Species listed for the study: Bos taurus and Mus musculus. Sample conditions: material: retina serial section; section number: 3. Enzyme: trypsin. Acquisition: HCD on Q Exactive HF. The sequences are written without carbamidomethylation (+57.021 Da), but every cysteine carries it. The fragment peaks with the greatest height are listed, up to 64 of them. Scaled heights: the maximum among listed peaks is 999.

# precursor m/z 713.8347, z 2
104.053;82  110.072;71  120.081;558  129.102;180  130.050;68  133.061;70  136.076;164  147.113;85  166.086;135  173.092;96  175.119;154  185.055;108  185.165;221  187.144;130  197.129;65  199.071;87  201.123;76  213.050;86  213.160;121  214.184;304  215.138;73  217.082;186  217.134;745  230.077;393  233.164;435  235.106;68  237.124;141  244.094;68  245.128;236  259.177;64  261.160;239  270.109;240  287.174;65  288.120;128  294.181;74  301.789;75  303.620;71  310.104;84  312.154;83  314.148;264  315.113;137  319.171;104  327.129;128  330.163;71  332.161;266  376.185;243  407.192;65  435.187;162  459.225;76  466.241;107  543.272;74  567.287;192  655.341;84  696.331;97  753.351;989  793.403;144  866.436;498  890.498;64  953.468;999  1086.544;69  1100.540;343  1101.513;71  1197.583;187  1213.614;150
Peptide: DNPFSLGETFGSR
Confidence in the match: 0.99
Mods: none | Elemental formula: C62H91N17O22 | Error: +1.7 ppm | Share of listed intensity explained: 60% | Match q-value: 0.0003 | From protein: ADP-ribosylation factor GTPase-activating protein 2 (Arfgap2, Q99K28) | Organism: Mus musculus | Neutral mass: 1425.655 Da
Labelled peaks:
m/z 120.081: imm F
m/z 175.119: y1
m/z 201.123: internal SL
m/z 213.050: b2-NH3
m/z 217.134: internal PF-CO
m/z 230.077: b2
m/z 235.106: internal FS
m/z 245.128: internal PF
m/z 270.109: internal GET-H2O
m/z 288.120: internal GET
m/z 310.104: b3-NH3
m/z 314.148: internal PFS-H2O
m/z 319.171: y3
m/z 327.129: b3
m/z 332.161: internal PFS
m/z 435.187: internal GETF
m/z 466.241: y4
m/z 567.287: y5
m/z 696.331: y6
m/z 753.351: y7
m/z 866.436: y8
m/z 953.468: y9
m/z 1100.540: y10
m/z 1197.583: y11